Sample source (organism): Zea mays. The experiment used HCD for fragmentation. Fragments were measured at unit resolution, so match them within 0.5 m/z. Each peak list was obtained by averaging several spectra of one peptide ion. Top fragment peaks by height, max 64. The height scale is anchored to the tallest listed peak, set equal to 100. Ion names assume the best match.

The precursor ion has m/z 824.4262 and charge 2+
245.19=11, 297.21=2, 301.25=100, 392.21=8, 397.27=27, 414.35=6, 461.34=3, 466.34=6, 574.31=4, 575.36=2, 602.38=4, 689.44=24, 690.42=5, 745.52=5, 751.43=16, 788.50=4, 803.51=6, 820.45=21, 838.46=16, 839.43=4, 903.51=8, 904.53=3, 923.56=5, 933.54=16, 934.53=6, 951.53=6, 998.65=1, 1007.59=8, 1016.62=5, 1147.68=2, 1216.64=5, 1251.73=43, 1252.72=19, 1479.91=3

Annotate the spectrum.
301.25 (y3 +PGK), 414.35 (y4 +I), 745.52 (y7 +LMS), 1007.59 (y9 +FD), 1251.73 (y11 +PF), 1479.91 (y13 +DL), 397.27 (b4), 788.50 (b7 +PFF), 903.51 (b8 +D), 1016.62 (b9 +L), 1147.68 (b10 +M), 998.65 (b9-H2O), 1216.64 (b11-H2O), 466.34 (a5), 904.53 (b8 M+1), 1252.72 (y11 M+1)

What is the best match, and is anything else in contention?
PADLPFFDLMSIPGK, probability 99%

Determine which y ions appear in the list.
y3, y4, y7, y9, y11 and y13.

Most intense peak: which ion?
m/z 301.25 corresponds to y3, i.e. the last 3 residues (PGK), charge 1+.

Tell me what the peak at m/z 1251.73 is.
The peak at m/z 1251.73 is y11: the last 11 residues (PFFDLMSIPGK), charge 1+.